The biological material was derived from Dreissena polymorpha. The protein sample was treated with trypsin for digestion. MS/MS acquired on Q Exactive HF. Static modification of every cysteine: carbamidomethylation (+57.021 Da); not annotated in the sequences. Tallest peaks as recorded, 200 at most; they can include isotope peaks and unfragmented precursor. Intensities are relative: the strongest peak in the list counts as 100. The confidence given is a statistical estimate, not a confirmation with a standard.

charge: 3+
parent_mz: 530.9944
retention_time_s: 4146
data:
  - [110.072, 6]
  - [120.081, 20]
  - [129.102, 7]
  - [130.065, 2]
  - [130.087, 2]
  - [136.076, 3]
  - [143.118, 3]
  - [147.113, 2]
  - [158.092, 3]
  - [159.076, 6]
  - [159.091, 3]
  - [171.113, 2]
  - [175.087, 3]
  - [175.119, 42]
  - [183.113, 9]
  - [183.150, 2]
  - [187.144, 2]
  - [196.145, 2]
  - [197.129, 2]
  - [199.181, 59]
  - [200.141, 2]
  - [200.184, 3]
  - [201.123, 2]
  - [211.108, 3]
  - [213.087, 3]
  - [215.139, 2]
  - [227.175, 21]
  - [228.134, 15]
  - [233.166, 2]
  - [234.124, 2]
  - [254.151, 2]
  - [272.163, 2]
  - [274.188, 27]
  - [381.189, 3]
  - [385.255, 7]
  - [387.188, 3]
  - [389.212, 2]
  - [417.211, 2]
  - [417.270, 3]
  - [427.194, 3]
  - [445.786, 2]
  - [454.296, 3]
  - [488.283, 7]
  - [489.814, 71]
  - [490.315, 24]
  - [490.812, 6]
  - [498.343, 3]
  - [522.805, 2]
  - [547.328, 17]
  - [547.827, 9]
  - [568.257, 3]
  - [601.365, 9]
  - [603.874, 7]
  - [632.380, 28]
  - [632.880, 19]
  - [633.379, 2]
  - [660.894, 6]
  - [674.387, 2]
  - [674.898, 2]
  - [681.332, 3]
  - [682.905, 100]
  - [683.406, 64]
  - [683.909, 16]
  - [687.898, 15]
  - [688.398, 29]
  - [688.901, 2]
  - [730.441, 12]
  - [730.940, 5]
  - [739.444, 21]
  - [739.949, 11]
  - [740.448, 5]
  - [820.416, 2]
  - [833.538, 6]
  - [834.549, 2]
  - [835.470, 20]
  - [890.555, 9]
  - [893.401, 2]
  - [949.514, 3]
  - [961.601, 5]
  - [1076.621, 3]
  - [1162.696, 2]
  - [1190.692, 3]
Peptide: ILTGLDAGPVRLPLR
How sure: almost certain
Alternative assignments: n/a
PTMs: none
Chemical formula: C72H127N21O19
Monoisotopic mass: 1589.9617 Da
Matched intensity: 67%
Bonds covered: 8 of 14
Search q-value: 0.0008
From protein: N-acetylneuraminate lyase (DPMN_027192, A0A9D4LUT4)
Location: 266-280
Protein's organism: Dreissena polymorpha
Stretches of unproven order: G4-D6, G8-R11, P13-L14
Fragment annotation: 143.118 (internal-GL-CO), 158.092 (y1-NH3), 159.076 (internal-TG), 171.113 (internal-GL), 175.119 (y1), 187.144 (internal-LT-CO), 197.129 (internal-PV), 199.181 (a2), 200.184 (a2 M+1), 215.139 (internal-LT), 227.175 (b2), 254.151 (internal-GPV), 272.163 (internal-LTG), 385.255 (y3), 387.188 (internal-TGLD), 417.270 (y7-NH3++), 445.786 (y8-NH3++), 454.296 (y8++), 489.814 (y9++), 490.315 (y9++ M+1), 498.343 (y4), 632.380 (y12++), 632.880 (y12++ M+1), 633.379 (y12++ M+2), 674.387 (y13-NH3++), 682.905 (y13++), 683.406 (y13++ M+1), 683.909 (y13++ M+2), 730.441 (y14-H2O++), 730.940 (y14-H2O++ M+1), 739.444 (y14++), 739.949 (y14++ M+1), 740.448 (y14++ M+2), 833.538 (y7-NH3), 890.555 (y8-NH3), 961.601 (y9-NH3)
Probably co-isolated: LNFSIVDVR/2 at m/z 531.80, with 228.134 (b2), 274.188 (y2), 389.212 (y3), 488.283 (y4), 601.365 (y5), 688.398 (y6), 835.470 (y7), 949.514 (y8)